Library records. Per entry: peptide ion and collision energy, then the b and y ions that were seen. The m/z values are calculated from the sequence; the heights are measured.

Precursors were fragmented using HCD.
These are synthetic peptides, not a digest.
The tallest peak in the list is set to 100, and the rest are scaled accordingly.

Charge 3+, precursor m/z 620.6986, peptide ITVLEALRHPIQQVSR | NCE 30
175.119   7 (y1)
215.139   21 (b2)
314.207   5 (b3)
414.240   14 (y7(2+))
489.278   2 (y4)
560.820   8 (y9(2+))
617.337   17 (y5)
652.881   38 (y11(2+))
717.402   69 (y12(2+))
773.944   100 (y13(2+))
823.478   95 (y14(2+))
827.473   9 (y7)
874.002   79 (y15(2+))
964.532   3 (y8)
1033.615   9 (b9)

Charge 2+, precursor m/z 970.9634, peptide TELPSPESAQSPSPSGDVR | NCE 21
175.119   3 (y1)
231.098   9 (b2)
274.187   7 (y2)
344.182   8 (b3)
528.266   6 (b5)
630.321   6 (y6)
707.334   8 (y14(2+))
717.353   1 (y7)
754.362   3 (b7)
799.376   100 (y16(2+))
814.405   14 (y8)
841.394   2 (b8)
855.918   29 (y17(2+))
901.437   12 (y9)
912.431   3 (b9)
1029.496   4 (y10)
1040.490   6 (b10)
1100.533   3 (y11)
1127.521   6 (b11)
1187.565   4 (y12)
1311.606   2 (b13)
1413.661   11 (y14)
1500.693   2 (y15)
1597.745   8 (y16)
1667.740   2 (b17)

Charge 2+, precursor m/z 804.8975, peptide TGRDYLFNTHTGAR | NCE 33
175.119   100 (y1)
303.178   36 (y3)
315.178   35 (b3)
404.225   20 (y4)
430.204   92 (b4)
541.284   27 (y5)
603.289   22 (b10(2+))
642.332   28 (y6)
653.812   24 (b11(2+))
706.352   26 (b6)
717.842   37 (b13(2+))
756.375   52 (y7)
853.420   21 (b7)
903.443   73 (y8)
967.463   24 (b8)
1016.527   62 (y9)
1068.511   41 (b9)
1179.591   93 (y10)
1294.617   55 (y11)

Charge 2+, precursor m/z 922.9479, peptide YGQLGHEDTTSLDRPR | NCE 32
175.119   7 (y1)
221.092   5 (b2)
272.172   46 (y2)
349.151   31 (b3)
428.273   100 (y3)
462.235   5 (b4)
473.259   4 (y8(2+))
543.300   3 (y4)
656.315   25 (b6)
663.823   15 (y11(2+))
692.334   17 (y12(2+))
743.416   4 (y6)
748.876   26 (y13(2+))
785.358   25 (b7)
787.366   6 (b14(2+))
812.906   5 (y14(2+))
841.416   14 (y15(2+))
900.385   70 (b8)
945.511   68 (y8)
1001.432   5 (b9)
1060.538   16 (y9)
1189.581   13 (y10)
1383.661   8 (y12)
1417.623   53 (b13)
1573.724   9 (b14)

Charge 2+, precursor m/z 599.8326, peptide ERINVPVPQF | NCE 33
166.086   4 (y1)
286.151   1 (b2)
294.145   7 (y2)
355.203   4 (b6(2+))
391.198   59 (y3)
513.278   4 (b4)
587.319   1 (y5)
612.346   21 (b5)
686.387   4 (y6)
709.399   5 (b6)
808.468   100 (b7)
1033.579   3 (b9)

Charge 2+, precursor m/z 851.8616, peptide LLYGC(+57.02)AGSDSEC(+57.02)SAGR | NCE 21
175.119   1 (y1)
227.175   15 (b2)
232.140   5 (y2)
303.178   4 (y3)
390.210   2 (y4)
390.239   5 (b3)
447.260   3 (b4)
550.240   6 (y5)
607.291   7 (b5)
628.735   5 (y12(2+))
657.246   8 (y13(2+))
678.328   11 (b6)
679.283   3 (y6)
735.349   4 (b7)
738.778   100 (y14(2+))
766.315   8 (y7)
795.320   8 (y15(2+))
822.381   2 (b8)
881.342   8 (y8)
937.408   5 (b9)
968.374   9 (y9)
1025.395   33 (y10)
1096.432   21 (y11)
1153.483   3 (b11)
1256.463   9 (y12)
1313.484   26 (y13)
1471.583   2 (b14)
1476.548   11 (y14)

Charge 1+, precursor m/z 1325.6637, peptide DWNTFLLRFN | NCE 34
280.129   21 (y2)
302.114   60 (b2)
416.156   38 (b3)
436.230   23 (y3)
517.204   100 (b4)
549.314   15 (y4)
662.398   8 (y5)
664.273   43 (b5)
777.357   37 (b6)
809.467   14 (y6)
890.441   11 (b7)
910.515   9 (y7)
1046.542   37 (b8)
1210.637   32 (y9)

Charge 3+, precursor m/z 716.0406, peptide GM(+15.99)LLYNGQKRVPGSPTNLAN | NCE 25
133.061   18 (y1)
204.098   6 (y2)
205.064   12 (b2)
318.148   10 (b3)
431.232   4 (b4)
589.311   3 (b10(2+))
627.352   2 (y12(2+))
629.325   2 (y6)
638.845   3 (b11(2+))
715.882   35 (b13(2+))
759.398   8 (b14(2+))
858.445   16 (y16(2+))
914.987   3 (y17(2+))
915.470   100 (b17(2+))
971.529   3 (y18(2+))
972.012   34 (b18(2+))
1007.531   16 (b19(2+))

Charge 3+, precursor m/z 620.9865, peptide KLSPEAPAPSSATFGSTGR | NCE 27
175.119   2 (y1)
232.140   3 (y2)
242.186   2 (b2)
312.659   7 (y6(2+))
313.679   1 (b6(2+))
329.218   8 (b3)
333.188   5 (y3)
362.205   10 (b7(2+))
363.182   8 (y7(2+))
397.724   4 (b8(2+))
420.220   16 (y4)
446.250   6 (b9(2+))
477.242   96 (y5)
489.766   5 (b10(2+))
533.282   4 (b11(2+))
534.259   54 (y11(2+))
555.314   5 (b5)
568.801   7 (b12(2+))
618.304   5 (y13(2+))
619.325   15 (b13(2+))
624.310   74 (y6)
626.351   40 (b6)
653.823   1 (y14(2+))
692.859   3 (b14(2+))
721.370   2 (b15(2+))
723.404   2 (b7)
725.358   63 (y7)
766.871   1 (y16(2+))
794.441   100 (b8)
796.395   18 (y8)
883.427   16 (y9)
970.459   12 (y10)
978.525   9 (b10)
1065.557   7 (b11)
1067.512   14 (y11)
1136.595   9 (b12)
1237.642   6 (b13)

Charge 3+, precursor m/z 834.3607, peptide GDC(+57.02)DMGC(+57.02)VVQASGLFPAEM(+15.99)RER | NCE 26
173.056   4 (b2)
175.119   5 (y1)
333.086   9 (b3)
448.113   13 (b4)
452.719   11 (y7(2+))
526.253   2 (y8(2+))
579.154   10 (b5)
611.306   3 (y10(2+))
636.175   4 (b6)
654.822   5 (y11(2+))
690.340   14 (y12(2+))
754.370   22 (y13(2+))
796.206   4 (b7)
803.904   39 (y14(2+))
853.438   23 (y15(2+))
895.274   3 (b8)
933.453   25 (y16(2+))
961.964   100 (y17(2+))
994.343   2 (b9)
1027.484   35 (y18(2+))
1084.998   36 (y19(2+))
1165.013   4 (y20(2+))

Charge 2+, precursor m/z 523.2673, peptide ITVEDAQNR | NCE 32
175.119   14 (y1)
215.139   32 (b2)
289.162   5 (y2)
416.201   3 (y7(2+))
417.220   10 (y3)
488.258   43 (y4)
603.284   61 (y5)
732.327   91 (y6)
831.396   100 (y7)
932.443   46 (y8)

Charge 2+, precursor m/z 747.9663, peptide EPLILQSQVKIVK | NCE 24
147.113   31 (y1)
227.103   5 (b2)
246.181   25 (y2)
340.187   20 (b3)
359.265   18 (y3)
453.271   27 (b4)
487.360   10 (y4)
521.835   10 (y9(2+))
566.355   14 (b5)
578.377   17 (y10(2+))
586.429   6 (y5)
625.379   6 (b11(2+))
634.919   26 (y11(2+))
674.914   7 (b12(2+))
683.445   30 (y12(2+))
694.413   7 (b6)
714.487   8 (y6)
801.519   42 (y7)
929.578   55 (y8)
1008.572   7 (b9)
1042.662   100 (y9)
1155.746   16 (y10)
1249.751   14 (b11)
1268.830   8 (y11)
1348.820   14 (b12)

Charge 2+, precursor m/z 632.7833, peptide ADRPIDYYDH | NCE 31
156.077   100 (y1)
187.071   2 (b2)
271.104   42 (y2)
343.172   17 (b3)
434.167   9 (y3)
461.701   3 (y7(2+))
539.751   20 (y8(2+))
553.309   4 (b5)
597.230   16 (y4)
668.336   50 (b6)
712.257   3 (y5)
831.400   22 (b7)
994.463   21 (b8)
1109.490   81 (b9)